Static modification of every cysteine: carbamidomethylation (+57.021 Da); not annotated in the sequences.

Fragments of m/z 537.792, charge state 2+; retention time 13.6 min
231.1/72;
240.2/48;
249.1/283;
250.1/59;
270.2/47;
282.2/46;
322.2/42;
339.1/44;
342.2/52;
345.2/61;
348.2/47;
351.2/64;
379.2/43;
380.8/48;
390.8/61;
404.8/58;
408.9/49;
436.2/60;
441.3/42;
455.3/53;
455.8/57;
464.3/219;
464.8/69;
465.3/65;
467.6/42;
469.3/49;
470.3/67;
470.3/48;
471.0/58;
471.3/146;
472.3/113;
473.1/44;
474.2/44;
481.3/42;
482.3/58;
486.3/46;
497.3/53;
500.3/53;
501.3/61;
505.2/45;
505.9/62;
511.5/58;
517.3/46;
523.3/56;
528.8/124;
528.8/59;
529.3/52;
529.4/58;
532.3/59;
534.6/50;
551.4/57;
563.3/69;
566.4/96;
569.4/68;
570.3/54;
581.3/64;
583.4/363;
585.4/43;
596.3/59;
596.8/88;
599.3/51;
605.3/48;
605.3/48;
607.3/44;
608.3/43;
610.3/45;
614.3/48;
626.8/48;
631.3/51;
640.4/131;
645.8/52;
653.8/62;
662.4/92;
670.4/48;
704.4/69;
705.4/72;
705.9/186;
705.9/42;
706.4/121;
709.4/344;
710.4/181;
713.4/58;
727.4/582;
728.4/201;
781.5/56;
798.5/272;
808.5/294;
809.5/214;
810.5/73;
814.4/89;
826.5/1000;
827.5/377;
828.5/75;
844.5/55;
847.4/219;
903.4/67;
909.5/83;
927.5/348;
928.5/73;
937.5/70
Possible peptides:
#1 KVNQIGSVTE	0.99
Formula: C45H79N13O17
Share of listed intensity explained: 51%
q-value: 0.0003
Order taken from the database: K1-V2
Marked peaks: y(2)+ +TE (249.1) | y(3)+ +V (348.2) | y(6)+ +IGS (605.3) | y(8)+ +NQ (847.4) | b(3)+ +KVN (342.2) | b(4)+ +Q (470.3) | b(5)+ +I (583.4) | b(6)+ +G (640.4) | b(7)+ +S (727.4) | b(8)+ +V (826.5) | b(9)+ +T (927.5) | b(9)++ (464.3) | y(2)-H2O+ (231.1) | y(5)-H2O+ (474.2) | b(5)-NH3+ (566.4) | b(7)-H2O+ (709.4) | b(8)-H2O+ (808.5) | b(9)-H2O+ (909.5) | a(8)+ (798.5) | prec-H2O++ (528.8) | b(7)+ isotope (728.4) | b(8)+ isotope (827.5)

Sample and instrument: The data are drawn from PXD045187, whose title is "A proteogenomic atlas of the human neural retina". Species of origin: Homo sapiens. Recorded for this sample: material: neural retina; clinical group: healthy (no visual impairment). Protein digestion was performed with chymotrypsin. Instrument: timsTOF Pro 2. The fragment scans are low resolution (about ±0.5 m/z).